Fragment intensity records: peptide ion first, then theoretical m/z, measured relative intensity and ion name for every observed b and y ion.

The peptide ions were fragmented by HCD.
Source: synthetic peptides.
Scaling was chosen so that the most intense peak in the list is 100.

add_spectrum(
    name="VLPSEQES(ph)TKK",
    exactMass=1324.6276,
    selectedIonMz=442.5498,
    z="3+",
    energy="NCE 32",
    masses=np.array([147.113, 213.160, 275.208, 557.245, 1016.430]),
    heights=np.array([100, 76, 52, 16, 27]),
    annotation=["y1", "b2", "y2", "y9++", "y8"]
)

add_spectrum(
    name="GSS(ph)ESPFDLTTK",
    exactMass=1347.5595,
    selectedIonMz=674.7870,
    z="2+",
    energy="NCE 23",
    masses=np.array([145.061, 147.113, 248.160, 312.059, 349.208, 411.224, 441.102, 454.740, 462.292, 528.134, 577.319, 602.760, 724.388, 772.255, 821.440, 887.282, 908.472, 1000.366, 1037.515, 1204.513]),
    heights=np.array([3, 5, 9, 5, 17, 3, 7, 2, 10, 23, 10, 5, 4, 3, 100, 2, 51, 3, 11, 3]),
    annotation=["b2", "y1", "y2", "b3", "y3", "y7++", "b4", "y8++", "y4", "b5", "y5", "y10++", "y6", "b7", "y7", "b8", "y8", "b9", "y9", "y10"]
)

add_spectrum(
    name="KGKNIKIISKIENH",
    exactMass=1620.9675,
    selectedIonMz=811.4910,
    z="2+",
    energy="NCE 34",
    masses=np.array([156.077, 186.124, 270.120, 314.219, 399.162, 428.262, 512.246, 541.346, 555.872, 612.414, 640.341, 669.441, 727.373, 733.956, 747.444, 782.525, 840.457, 895.609, 953.541, 982.641, 1081.636, 1110.736, 1223.820, 1352.862, 1466.905]),
    heights=np.array([100, 15, 43, 28, 18, 8, 22, 35, 11, 8, 7, 28, 21, 14, 8, 22, 22, 25, 18, 7, 18, 10, 12, 11, 13]),
    annotation=["y1", "b2", "y2", "b3", "y3", "b4", "y4", "b5", "b10++", "b11++", "y5", "b6", "y6", "b13++", "y13++", "b7", "y7", "b8", "y8", "b9", "y9", "b10", "b11", "b12", "b13"]
)

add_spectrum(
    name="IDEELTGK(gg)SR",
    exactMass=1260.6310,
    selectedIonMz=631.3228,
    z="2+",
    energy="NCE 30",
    masses=np.array([175.119, 229.118, 262.151, 331.683, 358.161, 388.225, 487.203, 504.289, 517.267, 561.310, 574.781, 600.288, 662.358, 701.335, 775.442, 904.485, 1000.495, 1033.527, 1148.554]),
    heights=np.array([6, 31, 11, 2, 17, 3, 32, 7, 6, 61, 8, 5, 100, 2, 53, 33, 2, 26, 28]),
    annotation=["y1", "b2", "y2", "y5++", "b3", "y6++", "b4", "y3", "y8++", "y4", "y9++", "b5", "y5", "b6", "y6", "y7", "b8", "y8", "y9"]
)

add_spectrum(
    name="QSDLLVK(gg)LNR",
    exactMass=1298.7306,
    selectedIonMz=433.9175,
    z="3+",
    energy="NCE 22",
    masses=np.array([175.119, 201.627, 216.098, 289.162, 322.696, 331.125, 372.230, 402.246, 428.772, 444.209, 449.753, 485.314, 542.827, 557.293, 586.343, 644.384, 656.361, 743.452, 856.536]),
    heights=np.array([7, 2, 3, 38, 100, 4, 77, 89, 30, 15, 2, 6, 3, 23, 6, 48, 10, 15, 2]),
    annotation=["y1", "y3++", "b2", "y2", "y4++", "b3", "y5++", "y3", "y6++", "b4", "b7++", "y7++", "y8++", "b5", "y9++", "y4", "b6", "y5", "y6"]
)

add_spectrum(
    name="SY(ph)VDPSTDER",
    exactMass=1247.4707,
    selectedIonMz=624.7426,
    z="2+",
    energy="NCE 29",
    masses=np.array([175.119, 304.162, 331.069, 352.664, 419.188, 430.137, 520.236, 545.164, 607.268, 704.321, 819.348, 918.416, 1161.446]),
    heights=np.array([2, 13, 76, 3, 2, 20, 2, 26, 5, 100, 37, 33, 1]),
    annotation=["y1", "y2", "b2", "y6++", "y3", "b3", "y4", "b4", "y5", "y6", "y7", "y8", "y9"]
)

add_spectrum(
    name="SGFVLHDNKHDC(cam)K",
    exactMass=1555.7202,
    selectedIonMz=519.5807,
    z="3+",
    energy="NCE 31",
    masses=np.array([145.061, 147.113, 280.118, 292.129, 307.143, 344.166, 391.198, 401.187, 422.170, 458.701, 504.282, 527.230, 559.229, 583.772, 625.799, 633.306, 641.341, 687.324, 706.841, 735.351, 756.367, 801.367, 870.410, 916.394, 998.505, 1053.453, 1166.537]),
    heights=np.array([20, 5, 11, 45, 58, 1, 10, 14, 14, 7, 1, 76, 22, 100, 21, 81, 3, 3, 47, 47, 8, 10, 1, 24, 3, 10, 3]),
    annotation=["b2", "y1", "y4++", "b3", "y2", "y5++", "b4", "y6++", "y3", "y7++", "b5", "y8++", "y4", "y9++", "b11++", "y10++", "b6", "y5", "y11++", "y12++", "b7", "y6", "b8", "y7", "b9", "y8", "y9"]
)